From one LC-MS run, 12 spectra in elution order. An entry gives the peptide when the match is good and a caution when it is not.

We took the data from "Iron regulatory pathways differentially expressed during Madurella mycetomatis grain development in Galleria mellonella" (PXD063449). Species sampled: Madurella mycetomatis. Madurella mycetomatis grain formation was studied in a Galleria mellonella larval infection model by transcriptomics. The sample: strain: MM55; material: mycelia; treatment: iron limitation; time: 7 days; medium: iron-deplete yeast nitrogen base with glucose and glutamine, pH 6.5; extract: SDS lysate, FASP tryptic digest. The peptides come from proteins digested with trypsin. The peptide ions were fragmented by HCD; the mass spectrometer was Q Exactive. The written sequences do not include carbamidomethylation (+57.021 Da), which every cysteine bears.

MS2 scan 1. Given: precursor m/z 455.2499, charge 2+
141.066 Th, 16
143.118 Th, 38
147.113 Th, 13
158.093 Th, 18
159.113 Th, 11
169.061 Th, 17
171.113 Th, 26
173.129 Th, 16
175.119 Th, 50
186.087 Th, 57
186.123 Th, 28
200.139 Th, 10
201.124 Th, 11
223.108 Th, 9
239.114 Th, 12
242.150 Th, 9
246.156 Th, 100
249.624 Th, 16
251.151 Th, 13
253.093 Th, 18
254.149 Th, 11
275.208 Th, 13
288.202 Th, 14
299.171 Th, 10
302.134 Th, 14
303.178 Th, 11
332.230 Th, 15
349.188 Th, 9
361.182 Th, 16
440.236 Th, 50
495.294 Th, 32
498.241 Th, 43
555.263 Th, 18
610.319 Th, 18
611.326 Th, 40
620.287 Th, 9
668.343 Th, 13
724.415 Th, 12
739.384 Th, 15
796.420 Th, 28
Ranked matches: {"ANLLHDAR": "95%"}
Chemical formula: C38H64N14O12
Matched intensity: 47%
Organism: Madurella mycetomatis
Explained peaks: a2 at 158.093, b2-NH3 at 169.061, y1 at 175.119, b2 at 186.087, y2 at 246.156, y4 2+ at 249.624, int. LH at 251.151, int. HD at 253.093, b3 at 299.171, y3 at 361.182, y4 at 498.241, y5 at 611.326, y6 at 724.415

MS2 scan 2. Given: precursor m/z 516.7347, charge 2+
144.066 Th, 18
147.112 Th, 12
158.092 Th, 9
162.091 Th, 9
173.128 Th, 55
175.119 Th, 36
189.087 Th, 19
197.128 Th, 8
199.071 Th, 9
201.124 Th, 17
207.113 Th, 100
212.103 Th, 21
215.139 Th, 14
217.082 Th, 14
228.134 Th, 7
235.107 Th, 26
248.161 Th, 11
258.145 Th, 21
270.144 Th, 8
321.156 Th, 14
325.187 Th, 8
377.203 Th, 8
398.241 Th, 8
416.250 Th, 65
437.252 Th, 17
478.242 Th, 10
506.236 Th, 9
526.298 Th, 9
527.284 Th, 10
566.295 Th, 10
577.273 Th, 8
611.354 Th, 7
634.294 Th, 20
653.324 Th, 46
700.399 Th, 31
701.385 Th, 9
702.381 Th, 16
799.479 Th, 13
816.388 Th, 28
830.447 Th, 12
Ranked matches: {"YDTSYDLR": "65%", "none of these": "35%"}
Explained peaks: y1-NH3 at 158.092, y1 at 175.119, y4 at 566.295, y5 at 653.324

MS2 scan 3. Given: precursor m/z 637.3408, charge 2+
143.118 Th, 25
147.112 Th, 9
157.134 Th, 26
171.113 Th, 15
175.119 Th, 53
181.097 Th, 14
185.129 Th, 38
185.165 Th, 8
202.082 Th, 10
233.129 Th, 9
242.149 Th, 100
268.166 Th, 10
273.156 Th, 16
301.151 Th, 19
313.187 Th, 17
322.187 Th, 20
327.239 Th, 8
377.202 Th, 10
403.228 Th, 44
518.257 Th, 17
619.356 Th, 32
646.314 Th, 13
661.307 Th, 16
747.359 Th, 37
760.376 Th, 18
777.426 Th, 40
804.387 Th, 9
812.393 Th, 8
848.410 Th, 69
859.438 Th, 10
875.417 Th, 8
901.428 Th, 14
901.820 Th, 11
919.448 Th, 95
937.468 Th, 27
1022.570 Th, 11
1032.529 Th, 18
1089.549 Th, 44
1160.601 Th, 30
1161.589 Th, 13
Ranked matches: unidentified

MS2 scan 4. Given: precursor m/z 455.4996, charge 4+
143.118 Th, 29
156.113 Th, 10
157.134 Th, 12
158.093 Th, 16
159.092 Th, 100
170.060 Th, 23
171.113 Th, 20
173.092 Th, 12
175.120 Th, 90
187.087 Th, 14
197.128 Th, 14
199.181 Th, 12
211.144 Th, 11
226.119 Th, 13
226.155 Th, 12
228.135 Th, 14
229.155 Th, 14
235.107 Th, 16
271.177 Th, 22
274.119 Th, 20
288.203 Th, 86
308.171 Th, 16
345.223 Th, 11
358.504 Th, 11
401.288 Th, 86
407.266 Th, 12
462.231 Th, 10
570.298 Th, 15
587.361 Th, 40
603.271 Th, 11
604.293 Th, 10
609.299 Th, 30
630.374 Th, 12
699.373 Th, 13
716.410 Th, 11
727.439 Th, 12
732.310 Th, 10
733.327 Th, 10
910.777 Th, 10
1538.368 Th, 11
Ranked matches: {"VATTKPKDFDEWILR": "90%"}
Chemical formula: C84H131N21O24
Matched intensity: 58%
Organism: Madurella mycetomatis
Explained peaks: a2 at 143.118, y1-NH3 at 158.093, immonium W at 159.092, b2 at 171.113, int. AT at 173.092, y1 at 175.120, int. KP at 226.155, y2-NH3 at 271.177, y2 at 288.203, y3 at 401.288, y4 at 587.361, y5 at 716.410

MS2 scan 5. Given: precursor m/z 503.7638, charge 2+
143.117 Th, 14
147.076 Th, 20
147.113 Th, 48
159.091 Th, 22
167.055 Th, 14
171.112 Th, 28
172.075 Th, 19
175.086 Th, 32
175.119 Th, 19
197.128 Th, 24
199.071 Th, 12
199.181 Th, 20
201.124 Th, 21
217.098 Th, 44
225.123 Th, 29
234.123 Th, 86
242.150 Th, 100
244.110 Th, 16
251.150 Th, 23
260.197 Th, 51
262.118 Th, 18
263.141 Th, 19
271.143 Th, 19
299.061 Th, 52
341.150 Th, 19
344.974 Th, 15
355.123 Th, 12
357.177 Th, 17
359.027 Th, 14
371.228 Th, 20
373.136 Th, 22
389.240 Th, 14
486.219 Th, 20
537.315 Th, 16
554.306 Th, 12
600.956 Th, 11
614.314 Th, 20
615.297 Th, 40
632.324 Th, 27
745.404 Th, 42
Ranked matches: {"NFLQDELK": "85%", "none of these": "15%"}
Chemical formula: C45H71N11O15
Matched intensity: 42%
Organism: Madurella mycetomatis
Explained peaks: y1 at 147.113, a2 at 234.123, b2-H2O at 244.110, y2 at 260.197, b2 at 262.118, int. QDE-H2O at 355.123, int. LQD at 357.177, y3-H2O at 371.228, int. QDE at 373.136, y3 at 389.240, int. LQDE at 486.219, y5-H2O at 614.314, y5-NH3 at 615.297, y5 at 632.324, y6 at 745.404

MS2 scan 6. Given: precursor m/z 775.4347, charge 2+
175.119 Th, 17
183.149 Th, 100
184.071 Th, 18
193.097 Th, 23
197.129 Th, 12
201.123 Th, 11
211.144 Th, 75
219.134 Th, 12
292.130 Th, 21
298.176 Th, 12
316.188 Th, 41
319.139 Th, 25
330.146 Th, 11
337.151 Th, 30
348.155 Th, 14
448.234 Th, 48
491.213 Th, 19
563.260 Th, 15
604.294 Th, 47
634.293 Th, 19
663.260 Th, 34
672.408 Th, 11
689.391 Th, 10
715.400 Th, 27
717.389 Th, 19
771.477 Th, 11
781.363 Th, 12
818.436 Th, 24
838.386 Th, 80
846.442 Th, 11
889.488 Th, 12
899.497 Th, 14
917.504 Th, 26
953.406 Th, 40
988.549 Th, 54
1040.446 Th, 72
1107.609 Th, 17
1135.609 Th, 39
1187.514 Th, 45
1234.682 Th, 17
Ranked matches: unknown

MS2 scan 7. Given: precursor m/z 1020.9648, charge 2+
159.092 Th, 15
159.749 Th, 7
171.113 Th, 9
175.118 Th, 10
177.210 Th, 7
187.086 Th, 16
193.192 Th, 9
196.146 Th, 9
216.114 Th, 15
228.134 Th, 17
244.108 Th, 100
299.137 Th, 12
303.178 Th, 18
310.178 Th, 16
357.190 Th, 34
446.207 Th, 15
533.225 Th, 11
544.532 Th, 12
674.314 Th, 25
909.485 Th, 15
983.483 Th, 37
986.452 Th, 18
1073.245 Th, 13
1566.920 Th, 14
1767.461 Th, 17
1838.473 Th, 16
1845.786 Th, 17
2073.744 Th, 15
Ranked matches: {"GWLVQDEDDPSNFIDYK": "85%", "none of these": "15%"}
Chemical formula: C92H129N21O32
Matched intensity: 52%
Organism: Madurella mycetomatis
Explained peaks: immonium W at 159.092, a2 at 216.114, int. VQ at 228.134, b2 at 244.108, int. PSN at 299.137, y2 at 310.178, b3 at 357.190, int. PSNFID at 674.314, y8 at 983.483

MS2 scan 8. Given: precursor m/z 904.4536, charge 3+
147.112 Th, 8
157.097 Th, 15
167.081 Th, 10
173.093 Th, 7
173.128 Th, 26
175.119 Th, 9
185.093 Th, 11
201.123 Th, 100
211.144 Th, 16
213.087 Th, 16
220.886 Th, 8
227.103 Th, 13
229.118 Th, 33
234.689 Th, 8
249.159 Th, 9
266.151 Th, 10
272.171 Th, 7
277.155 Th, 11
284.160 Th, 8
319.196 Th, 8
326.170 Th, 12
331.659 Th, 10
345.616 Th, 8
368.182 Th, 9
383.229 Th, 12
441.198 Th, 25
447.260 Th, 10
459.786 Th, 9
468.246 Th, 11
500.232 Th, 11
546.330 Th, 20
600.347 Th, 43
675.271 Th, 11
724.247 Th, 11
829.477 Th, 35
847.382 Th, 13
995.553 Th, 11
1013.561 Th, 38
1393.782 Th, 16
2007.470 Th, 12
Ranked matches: {"DIFPDIDYKDYIAEPSPSVVQTAK": "90%"}
Chemical formula: C124H187N27O41
Matched intensity: 66%
Organism: Madurella mycetomatis
Explained peaks: y1 at 147.112, int. PS-CO at 157.097, int. PS-H2O at 167.081, int. TA at 173.093, int. PS at 185.093, a2 at 201.123, int. PD at 213.087, int. EP at 227.103, b2 at 229.118, int. YI-CO at 249.159, int. PSV-H2O at 266.151, int. YI at 277.155, int. PSV at 284.160, y3 at 319.196, int. PDI at 326.170, int. PSVV at 383.229, int. PDID at 441.198, y4 at 447.260, int. PSPSV at 468.246, y5 at 546.330, y8 at 829.477, y10-H2O at 995.553, y10 at 1013.561

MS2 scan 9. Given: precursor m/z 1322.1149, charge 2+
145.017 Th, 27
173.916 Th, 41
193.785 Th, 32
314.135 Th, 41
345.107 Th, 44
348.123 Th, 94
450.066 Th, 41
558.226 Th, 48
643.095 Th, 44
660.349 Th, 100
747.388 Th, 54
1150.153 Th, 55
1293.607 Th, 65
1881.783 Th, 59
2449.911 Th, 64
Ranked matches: {"TMDVEVDYLNGICGLSESPESISK": "60%", "none of these": "40%"}
Explained peaks: int. ESP at 314.135, b3 at 348.123, b5-H2O at 558.226, y6 at 660.349, y7 at 747.388, y12 at 1293.607

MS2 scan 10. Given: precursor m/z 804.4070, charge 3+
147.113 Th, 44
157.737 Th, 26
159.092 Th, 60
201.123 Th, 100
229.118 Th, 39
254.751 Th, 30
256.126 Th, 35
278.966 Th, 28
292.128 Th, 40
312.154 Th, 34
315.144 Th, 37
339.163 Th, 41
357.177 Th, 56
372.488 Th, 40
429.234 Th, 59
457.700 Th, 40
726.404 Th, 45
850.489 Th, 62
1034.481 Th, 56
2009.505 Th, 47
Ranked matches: {"VEQVSEYQAIVDAEWQIIYK": "85%", "none of these": "15%"}
Chemical formula: C111H167N25O35
Matched intensity: 58%
Organism: Madurella mycetomatis
Explained peaks: y1 at 147.113, immonium W at 159.092, a2 at 201.123, b2 at 229.118, int. YQ at 292.128, int. WQ at 315.144, b3-H2O at 339.163, b3 at 357.177, y6 at 850.489, b9 at 1034.481

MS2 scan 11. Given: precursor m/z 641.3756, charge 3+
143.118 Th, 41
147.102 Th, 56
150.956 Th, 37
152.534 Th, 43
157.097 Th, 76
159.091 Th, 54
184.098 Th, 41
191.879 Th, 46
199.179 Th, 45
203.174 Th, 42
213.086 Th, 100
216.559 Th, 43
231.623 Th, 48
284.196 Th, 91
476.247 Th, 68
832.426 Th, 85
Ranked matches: {"GVGILLIPDVIGIWQNSK": "50%", "none of these": "50%"}
Explained peaks: b2 at 157.097, immonium W at 159.091, int. GIL at 284.196, y4 at 476.247, y7 at 832.426

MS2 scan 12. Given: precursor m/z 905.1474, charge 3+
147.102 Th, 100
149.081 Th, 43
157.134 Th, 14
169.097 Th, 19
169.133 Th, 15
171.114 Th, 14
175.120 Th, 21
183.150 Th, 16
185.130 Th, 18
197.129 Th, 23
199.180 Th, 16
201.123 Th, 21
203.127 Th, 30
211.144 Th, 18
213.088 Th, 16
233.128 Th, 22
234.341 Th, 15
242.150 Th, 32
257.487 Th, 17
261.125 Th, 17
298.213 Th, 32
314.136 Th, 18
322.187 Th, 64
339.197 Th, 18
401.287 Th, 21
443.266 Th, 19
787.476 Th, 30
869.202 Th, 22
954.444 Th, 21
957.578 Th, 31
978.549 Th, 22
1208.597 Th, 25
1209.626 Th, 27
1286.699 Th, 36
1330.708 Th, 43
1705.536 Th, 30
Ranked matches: {"IQPSEIVESLAPYAEEGITLGDLLR": "90%"}
Chemical formula: C121H197N29O41
Matched intensity: 18%
Organism: Madurella mycetomatis
Explained peaks: y1 at 175.120, b2 at 242.150, y3 at 401.287, y7 at 787.476, y9 at 957.578, y12 at 1286.699